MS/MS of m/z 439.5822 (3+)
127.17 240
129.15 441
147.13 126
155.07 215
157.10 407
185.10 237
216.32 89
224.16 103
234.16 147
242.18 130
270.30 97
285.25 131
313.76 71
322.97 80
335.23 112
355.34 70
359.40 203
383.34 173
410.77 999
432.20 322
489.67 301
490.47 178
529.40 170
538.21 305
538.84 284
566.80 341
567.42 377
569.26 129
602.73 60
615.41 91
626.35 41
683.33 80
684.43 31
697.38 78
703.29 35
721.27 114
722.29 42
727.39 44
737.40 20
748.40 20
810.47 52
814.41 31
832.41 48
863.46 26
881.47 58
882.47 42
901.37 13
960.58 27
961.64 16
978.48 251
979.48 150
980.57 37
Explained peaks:
y1 +K 147.13
y2 +S 234.16
y3 +T 335.23
y4 +P 432.20
y5 +H 569.26
y5++ 285.25
y6 +K 697.38
y7 +L 810.47
y8 +A 881.47
y9 +P 978.48
y9++ 489.67
y10++ +P 538.21
y10+++ 359.40
y11++ +G 566.80
y12++ +P 615.41
y12+++ 410.77
b2 +SP 185.10
b3 +G 242.18
b8 748.40
y1-H2O 129.15
y8-H2O 863.46
y9-H2O 960.58
y10-H2O++ 529.40
b3-H2O 224.16
a2 157.10
y9-H2O M+1 961.64
y9 M+1 979.48
First choice: SPGPPALKHPTSK
Conf.: secure, 99%
Also possible: none in contention
Matched intensity: 68%
Bonds covered: 12 of 12
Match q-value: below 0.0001
Measured neutral mass: 1315.725 Da

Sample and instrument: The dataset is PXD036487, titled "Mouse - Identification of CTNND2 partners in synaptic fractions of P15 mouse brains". The sample was obtained from Mus musculus. Recorded for this sample: strain: Swiss; material: brain synaptic membrane fraction; time: postnatal day 15. Protease used: trypsin. Instrument and fragmentation method: Orbitrap Fusion, HCD. Fragment tolerance: 0.5 m/z.